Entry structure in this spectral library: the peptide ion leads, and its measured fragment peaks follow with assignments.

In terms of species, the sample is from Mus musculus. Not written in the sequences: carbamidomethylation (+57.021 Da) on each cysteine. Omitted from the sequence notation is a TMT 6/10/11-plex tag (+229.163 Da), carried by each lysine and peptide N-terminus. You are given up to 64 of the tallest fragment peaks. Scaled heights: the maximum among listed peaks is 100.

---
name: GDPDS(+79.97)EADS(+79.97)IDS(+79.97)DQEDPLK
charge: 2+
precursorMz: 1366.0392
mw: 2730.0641
peak_list:
- [110.0717, 3]
- [138.0555, 11]
- [144.0660, 4]
- [152.0571, 2]
- [168.0660, 3]
- [173.1501, 4]
- [176.1601, 2]
- [186.0764, 3]
- [186.1534, 5]
- [188.1600, 3]
- [195.0768, 2]
- [204.0871, 3]
- [213.0876, 2, "DP internal"]
- [229.1670, 3]
- [230.1707, 53, "cleaved tag"]
- [241.0825, 3]
- [248.1813, 4]
- [259.1972, 3, "a1+"]
- [287.1922, 9, "b1+"]
- [304.2186, 4]
- [305.2033, 2]
- [313.2441, 3]
- [330.2344, 19]
- [331.2549, 2]
- [375.2730, 2]
- [376.2764, 49, "y1+"]
- [401.2164, 5]
- [402.2194, 96, "b2+"]
- [431.2977, 3]
- [432.2950, 3]
- [482.1891, 2]
- [489.3608, 9, "y2+"]
- [498.2885, 4]
- [499.2731, 2, "b3+"]
- [499.3448, 4]
- [516.2991, 3]
- [542.3151, 2]
- [568.4034, 3, "y3-H2O+"]
- [585.4116, 4]
- [586.4138, 100, "y3+"]
- [597.2170, 3]
- [614.2995, 25, "b4+"]
- [683.3211, 10, "b5-H3PO4+"]
- [701.4407, 7, "y4+"]
- [784.3687, 5]
- [802.3799, 2]
- [812.3648, 8, "b6-H3PO4+"]
- [812.4716, 2, "y5-H2O+"]
- [830.3746, 2]
- [855.4081, 2]
- [883.4043, 4, "b7-H3PO4+"]
- [901.4150, 2]
- [941.5165, 3, "y6-NH3+"]
- [958.5421, 4, "y6+"]
- [998.4292, 9, "b8-H3PO4+"]
- [1016.4388, 3]
- [1067.4507, 6]
- [1085.4650, 2]
- [1142.5936, 3, "y8-H3PO4+"]
- [1152.5394, 2]
- [1180.5354, 2]
- [1257.6198, 2, "y9-H3PO4+"]
- [1295.5603, 3]
- [1851.7277, 2]
P(correct): 99%